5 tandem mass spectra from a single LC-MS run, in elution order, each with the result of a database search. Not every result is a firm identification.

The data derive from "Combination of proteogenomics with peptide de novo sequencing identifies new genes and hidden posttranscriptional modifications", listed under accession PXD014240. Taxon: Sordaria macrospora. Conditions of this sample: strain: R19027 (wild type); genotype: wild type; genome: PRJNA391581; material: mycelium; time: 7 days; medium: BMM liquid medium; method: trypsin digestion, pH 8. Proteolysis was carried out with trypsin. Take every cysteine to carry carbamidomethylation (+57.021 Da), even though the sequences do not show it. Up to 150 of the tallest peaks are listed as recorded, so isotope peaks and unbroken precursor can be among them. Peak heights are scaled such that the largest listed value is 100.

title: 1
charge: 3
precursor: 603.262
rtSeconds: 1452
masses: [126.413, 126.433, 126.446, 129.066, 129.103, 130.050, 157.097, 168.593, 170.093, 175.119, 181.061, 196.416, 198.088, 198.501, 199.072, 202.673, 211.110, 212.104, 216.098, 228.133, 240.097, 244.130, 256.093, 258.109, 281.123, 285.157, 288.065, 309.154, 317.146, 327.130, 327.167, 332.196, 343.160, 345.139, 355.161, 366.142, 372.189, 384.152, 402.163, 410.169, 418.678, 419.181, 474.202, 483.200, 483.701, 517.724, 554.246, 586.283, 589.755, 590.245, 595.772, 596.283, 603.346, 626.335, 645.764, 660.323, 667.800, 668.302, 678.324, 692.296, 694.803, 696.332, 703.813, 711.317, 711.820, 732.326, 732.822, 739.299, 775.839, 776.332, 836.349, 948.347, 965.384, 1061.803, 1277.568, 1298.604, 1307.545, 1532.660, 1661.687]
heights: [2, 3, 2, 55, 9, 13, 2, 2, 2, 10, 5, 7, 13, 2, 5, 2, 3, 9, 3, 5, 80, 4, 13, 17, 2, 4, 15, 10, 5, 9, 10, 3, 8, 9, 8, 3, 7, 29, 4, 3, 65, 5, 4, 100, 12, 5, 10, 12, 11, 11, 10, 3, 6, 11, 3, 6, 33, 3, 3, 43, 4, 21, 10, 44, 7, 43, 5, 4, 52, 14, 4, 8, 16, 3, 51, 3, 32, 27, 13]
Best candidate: unidentified

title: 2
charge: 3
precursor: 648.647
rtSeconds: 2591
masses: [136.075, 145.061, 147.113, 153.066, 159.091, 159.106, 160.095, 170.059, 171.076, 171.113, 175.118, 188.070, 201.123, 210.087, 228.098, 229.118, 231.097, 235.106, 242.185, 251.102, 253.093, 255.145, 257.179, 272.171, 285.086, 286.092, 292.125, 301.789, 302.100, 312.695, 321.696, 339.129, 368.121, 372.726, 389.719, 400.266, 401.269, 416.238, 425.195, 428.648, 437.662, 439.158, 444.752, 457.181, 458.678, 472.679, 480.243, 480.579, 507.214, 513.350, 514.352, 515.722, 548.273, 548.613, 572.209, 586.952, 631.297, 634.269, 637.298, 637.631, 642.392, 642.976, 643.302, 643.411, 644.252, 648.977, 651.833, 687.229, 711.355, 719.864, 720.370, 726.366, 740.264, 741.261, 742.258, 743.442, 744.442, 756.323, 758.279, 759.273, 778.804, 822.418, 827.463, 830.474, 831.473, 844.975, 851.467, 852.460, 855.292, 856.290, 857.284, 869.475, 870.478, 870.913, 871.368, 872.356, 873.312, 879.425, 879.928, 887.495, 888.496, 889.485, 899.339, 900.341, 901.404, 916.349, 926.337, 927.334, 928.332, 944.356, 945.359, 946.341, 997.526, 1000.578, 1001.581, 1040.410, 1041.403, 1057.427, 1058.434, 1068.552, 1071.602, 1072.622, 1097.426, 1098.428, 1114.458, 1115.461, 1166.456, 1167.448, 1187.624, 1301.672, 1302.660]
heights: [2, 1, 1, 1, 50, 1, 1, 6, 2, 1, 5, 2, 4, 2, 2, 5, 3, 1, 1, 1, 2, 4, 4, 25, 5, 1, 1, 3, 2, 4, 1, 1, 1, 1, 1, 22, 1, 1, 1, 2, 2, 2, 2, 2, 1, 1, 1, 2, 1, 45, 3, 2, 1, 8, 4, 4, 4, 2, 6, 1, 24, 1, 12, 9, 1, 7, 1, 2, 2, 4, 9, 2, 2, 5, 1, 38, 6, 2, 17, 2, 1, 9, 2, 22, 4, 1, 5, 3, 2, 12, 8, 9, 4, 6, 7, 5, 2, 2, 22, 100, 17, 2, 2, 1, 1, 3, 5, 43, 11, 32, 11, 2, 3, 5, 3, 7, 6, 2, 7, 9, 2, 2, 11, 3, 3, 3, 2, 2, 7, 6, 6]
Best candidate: no peptide assigned

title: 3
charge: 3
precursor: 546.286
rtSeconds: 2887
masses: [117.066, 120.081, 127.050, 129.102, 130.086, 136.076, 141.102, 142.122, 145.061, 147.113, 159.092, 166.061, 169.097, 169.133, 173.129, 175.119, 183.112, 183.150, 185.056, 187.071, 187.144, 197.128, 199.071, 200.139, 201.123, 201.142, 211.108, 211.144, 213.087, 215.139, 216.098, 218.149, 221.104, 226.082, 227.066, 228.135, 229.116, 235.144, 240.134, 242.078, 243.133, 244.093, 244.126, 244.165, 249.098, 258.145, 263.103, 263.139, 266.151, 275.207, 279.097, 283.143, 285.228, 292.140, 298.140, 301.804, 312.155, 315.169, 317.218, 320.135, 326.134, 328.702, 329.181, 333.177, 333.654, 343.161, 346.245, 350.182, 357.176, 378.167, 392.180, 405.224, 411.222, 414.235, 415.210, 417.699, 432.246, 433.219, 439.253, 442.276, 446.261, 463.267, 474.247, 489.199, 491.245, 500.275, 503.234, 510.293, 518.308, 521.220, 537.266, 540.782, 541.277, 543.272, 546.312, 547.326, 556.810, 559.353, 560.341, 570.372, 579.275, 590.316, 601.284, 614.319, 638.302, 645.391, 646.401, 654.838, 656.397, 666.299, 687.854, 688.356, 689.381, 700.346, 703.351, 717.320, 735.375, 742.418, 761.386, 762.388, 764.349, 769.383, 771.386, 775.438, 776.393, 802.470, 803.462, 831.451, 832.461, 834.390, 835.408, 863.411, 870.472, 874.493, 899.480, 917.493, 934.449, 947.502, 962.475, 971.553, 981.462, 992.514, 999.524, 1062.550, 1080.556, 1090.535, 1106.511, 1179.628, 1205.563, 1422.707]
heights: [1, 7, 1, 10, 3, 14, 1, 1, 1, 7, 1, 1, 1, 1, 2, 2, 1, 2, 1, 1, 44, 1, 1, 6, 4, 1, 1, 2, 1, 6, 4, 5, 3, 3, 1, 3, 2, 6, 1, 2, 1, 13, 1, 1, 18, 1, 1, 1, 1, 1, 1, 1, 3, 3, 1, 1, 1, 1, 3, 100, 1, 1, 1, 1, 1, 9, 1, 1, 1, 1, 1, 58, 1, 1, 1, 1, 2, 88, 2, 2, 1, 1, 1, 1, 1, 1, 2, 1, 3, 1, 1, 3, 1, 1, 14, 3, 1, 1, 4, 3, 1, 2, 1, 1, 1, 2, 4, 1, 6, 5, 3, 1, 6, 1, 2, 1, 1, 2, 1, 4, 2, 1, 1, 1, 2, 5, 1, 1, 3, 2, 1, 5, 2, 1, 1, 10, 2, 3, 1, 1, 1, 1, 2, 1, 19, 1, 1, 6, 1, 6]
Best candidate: TLNEVYDIEKDVAK (confidence 0.99)
Share of listed intensity explained: 28%
What each peak is: 187.144 is a2, 1080.556 is y9, 136.076 is imm Y, 917.493 is y8, 129.102 is y1-H2O, 343.161 is int NEV, 147.113 is y1, 1422.707 is y12, 215.139 is b2, 1179.628 is y10, 689.381 is y6, 200.139 is y2-H2O, 802.470 is y7, 218.149 is y2, 201.123 is y2-NH3, 560.341 is y5, 540.782 is y9++, 317.218 is y3, 130.086 is y1-NH3, 432.246 is y4, 590.316 is y10++, 703.351 is y12-NH3++, 197.128 is b2-H2O, 201.142 is y2-H2O 13C, 329.181 is b3, 1062.550 is y9-H2O, 378.167 is int VYD, 357.176 is int LNE, 414.235 is y4-H2O, 312.155 is b3-NH3, 899.480 is y8-H2O, 654.838 is y11++, 392.180 is int EVY
Probable second peptide in the scan: LHDHYPAFPLIDAK/3 at m/z 546.29, with 333.177 is y3, 446.261 is y4, 503.234 is b4, 656.397 is y6, 666.299 is b5, 803.462 is y7, 834.390 is b7, 971.553 is y9, 981.462 is b8

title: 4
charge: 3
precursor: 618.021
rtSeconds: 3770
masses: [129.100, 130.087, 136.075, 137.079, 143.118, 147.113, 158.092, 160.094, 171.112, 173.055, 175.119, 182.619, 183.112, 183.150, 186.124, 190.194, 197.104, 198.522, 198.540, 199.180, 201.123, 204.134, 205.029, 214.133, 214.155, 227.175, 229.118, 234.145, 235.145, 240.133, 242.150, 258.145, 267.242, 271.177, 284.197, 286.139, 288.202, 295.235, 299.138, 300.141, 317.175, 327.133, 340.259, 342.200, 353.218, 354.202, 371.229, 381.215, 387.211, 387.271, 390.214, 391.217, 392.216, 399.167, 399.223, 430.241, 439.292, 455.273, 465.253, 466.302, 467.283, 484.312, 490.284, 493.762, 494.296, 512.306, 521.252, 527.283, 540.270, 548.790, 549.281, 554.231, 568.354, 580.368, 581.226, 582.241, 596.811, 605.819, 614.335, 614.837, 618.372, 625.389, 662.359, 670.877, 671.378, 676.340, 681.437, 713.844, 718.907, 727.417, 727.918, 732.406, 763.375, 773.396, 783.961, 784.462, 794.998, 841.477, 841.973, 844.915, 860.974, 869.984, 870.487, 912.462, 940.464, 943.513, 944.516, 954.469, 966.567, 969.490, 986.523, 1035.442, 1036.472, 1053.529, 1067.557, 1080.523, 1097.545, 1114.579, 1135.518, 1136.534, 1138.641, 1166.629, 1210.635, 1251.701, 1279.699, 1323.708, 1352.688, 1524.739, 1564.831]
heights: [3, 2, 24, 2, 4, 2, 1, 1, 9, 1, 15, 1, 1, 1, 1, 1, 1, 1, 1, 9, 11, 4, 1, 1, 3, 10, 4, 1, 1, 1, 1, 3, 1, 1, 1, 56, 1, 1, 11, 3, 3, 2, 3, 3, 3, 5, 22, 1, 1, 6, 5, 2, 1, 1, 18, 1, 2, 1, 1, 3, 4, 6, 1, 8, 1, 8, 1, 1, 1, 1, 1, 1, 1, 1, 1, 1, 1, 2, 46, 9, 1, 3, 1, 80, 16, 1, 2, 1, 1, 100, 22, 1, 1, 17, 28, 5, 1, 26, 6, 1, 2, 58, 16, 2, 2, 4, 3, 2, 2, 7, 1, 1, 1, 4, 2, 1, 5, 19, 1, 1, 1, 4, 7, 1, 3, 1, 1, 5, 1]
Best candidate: unassigned
A peptide near this m/z would explain some peaks: LGDILILQGRPCQVIR/3 at m/z 617.69, with 171.112 is b2, 175.119 is y1, 286.139 is b3, 288.202 is y2, 387.271 is y3, 399.223 is b4, 512.306 is b5, 625.389 is b6

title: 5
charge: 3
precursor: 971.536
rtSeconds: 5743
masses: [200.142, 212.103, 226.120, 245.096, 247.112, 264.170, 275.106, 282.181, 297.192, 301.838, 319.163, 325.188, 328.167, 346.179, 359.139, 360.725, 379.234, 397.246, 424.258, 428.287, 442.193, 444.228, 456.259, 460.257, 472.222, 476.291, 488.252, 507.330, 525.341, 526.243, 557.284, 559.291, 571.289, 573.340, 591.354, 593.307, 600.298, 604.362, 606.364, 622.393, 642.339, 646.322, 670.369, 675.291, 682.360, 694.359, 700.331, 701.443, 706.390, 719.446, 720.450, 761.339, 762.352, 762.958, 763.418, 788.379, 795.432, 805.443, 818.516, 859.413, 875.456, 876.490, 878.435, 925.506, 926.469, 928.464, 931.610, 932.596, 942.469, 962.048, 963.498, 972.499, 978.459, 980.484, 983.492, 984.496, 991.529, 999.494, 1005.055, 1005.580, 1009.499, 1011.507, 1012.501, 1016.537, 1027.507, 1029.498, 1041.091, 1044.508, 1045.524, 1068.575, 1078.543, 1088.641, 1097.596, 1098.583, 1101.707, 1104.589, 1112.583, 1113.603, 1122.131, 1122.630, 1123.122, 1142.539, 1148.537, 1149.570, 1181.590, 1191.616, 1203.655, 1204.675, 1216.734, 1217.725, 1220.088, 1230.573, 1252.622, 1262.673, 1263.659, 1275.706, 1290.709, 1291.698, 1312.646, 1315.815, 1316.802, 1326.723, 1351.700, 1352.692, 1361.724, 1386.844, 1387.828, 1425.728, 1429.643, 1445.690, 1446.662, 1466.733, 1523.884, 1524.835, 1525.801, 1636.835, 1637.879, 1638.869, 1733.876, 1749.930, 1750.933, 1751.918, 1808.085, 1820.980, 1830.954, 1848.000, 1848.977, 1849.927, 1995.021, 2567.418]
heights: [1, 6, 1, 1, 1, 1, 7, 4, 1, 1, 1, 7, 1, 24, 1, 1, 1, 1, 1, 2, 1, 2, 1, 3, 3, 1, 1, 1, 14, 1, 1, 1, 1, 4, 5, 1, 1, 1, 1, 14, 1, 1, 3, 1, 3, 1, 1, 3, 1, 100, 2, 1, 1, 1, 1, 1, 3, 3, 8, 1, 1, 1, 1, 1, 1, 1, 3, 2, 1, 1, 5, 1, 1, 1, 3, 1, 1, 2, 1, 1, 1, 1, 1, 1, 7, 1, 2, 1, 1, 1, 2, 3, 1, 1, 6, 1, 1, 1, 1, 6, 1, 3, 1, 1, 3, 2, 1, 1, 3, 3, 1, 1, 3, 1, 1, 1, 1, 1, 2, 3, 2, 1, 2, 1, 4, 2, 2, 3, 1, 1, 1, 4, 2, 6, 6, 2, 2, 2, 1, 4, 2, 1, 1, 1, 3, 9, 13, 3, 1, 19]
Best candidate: not identified
A peptide near this m/z would explain some peaks: LARDPEIMGIM(+15.99)SDPVMQAILQQAQSDPAALSEHM(+15.99)R/4 at m/z 971.22, with 456.259 is b4, 675.291 is y5, 795.432 is b7, 859.413 is y7, 983.492 is b9